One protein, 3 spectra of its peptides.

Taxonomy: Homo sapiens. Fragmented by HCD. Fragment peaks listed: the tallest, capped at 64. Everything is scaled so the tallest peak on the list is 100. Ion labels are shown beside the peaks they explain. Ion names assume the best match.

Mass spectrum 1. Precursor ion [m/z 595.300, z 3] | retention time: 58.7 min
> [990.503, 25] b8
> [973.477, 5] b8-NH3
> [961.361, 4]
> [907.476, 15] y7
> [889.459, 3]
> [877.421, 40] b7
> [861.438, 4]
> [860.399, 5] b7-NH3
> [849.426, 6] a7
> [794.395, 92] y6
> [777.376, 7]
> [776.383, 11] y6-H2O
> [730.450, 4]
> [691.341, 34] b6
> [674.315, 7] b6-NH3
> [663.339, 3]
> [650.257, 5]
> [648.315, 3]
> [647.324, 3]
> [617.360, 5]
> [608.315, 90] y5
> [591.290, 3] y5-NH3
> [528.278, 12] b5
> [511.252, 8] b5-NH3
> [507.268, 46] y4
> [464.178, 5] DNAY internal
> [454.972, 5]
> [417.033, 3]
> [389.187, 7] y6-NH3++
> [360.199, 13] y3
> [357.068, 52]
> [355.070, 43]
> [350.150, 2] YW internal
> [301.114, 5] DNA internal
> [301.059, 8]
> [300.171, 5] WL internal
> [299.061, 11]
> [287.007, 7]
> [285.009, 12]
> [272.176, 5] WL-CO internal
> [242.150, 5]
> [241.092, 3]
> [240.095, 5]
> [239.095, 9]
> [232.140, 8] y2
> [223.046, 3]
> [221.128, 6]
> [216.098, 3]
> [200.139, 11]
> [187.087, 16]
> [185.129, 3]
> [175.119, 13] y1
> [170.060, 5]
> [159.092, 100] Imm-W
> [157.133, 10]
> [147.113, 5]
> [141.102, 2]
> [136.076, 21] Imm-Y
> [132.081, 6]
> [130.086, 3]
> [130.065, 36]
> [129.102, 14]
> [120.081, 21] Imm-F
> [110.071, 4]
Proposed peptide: KVDNAYWLWTFQGR [99%]

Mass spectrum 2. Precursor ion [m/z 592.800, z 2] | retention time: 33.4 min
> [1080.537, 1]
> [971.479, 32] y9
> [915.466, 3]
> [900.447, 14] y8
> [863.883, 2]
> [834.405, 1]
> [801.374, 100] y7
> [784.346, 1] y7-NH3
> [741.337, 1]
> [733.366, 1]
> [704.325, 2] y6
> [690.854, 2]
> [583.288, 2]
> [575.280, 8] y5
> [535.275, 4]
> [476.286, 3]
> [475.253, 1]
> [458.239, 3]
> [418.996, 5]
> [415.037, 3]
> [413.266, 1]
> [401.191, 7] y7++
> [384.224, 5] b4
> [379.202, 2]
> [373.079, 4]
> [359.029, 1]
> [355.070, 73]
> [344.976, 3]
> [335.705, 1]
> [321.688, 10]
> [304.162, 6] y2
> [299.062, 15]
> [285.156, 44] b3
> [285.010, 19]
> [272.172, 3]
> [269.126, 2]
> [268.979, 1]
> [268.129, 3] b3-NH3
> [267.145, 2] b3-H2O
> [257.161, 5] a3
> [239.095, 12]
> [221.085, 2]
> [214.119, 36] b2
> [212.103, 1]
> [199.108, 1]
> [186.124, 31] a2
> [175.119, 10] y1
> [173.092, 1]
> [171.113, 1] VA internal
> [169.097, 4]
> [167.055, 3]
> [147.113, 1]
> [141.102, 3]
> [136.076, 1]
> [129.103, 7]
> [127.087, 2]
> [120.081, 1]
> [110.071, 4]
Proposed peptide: NVAVPEAAEER [99%]

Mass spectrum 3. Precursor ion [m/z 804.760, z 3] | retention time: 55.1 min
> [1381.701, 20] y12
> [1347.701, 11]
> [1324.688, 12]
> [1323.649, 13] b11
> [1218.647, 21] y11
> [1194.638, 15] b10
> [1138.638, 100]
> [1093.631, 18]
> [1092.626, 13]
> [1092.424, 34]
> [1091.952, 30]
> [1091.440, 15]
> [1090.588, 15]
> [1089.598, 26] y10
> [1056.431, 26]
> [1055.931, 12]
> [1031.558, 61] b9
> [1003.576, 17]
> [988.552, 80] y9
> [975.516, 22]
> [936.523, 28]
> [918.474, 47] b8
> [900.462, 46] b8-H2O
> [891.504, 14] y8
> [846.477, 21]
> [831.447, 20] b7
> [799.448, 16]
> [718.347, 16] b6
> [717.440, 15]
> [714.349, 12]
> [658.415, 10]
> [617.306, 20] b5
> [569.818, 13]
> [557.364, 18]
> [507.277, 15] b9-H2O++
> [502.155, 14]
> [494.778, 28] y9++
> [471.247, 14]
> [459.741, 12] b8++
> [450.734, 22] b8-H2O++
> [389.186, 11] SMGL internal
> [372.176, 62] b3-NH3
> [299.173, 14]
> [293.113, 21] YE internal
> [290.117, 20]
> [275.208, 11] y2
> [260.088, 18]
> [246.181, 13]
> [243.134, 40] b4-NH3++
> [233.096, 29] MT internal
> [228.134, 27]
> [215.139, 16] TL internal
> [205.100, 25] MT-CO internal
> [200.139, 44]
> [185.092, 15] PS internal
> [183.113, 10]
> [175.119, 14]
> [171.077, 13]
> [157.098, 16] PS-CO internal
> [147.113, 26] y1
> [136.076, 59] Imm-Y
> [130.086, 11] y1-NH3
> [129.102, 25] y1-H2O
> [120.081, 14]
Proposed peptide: RMTLDTLSIYETPSMGLLDKK [99%]

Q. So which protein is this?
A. Eukaryotic translation initiation factor 3 subunit B (EIF3B, P55884).

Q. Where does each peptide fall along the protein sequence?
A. NVAVPEAAEER (6-16), RMTLDTLSIYETPSMGLLDKK (440-460), KVDNAYWLWTFQGR (676-689).

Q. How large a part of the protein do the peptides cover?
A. 6%, that is 46 of 814 residues.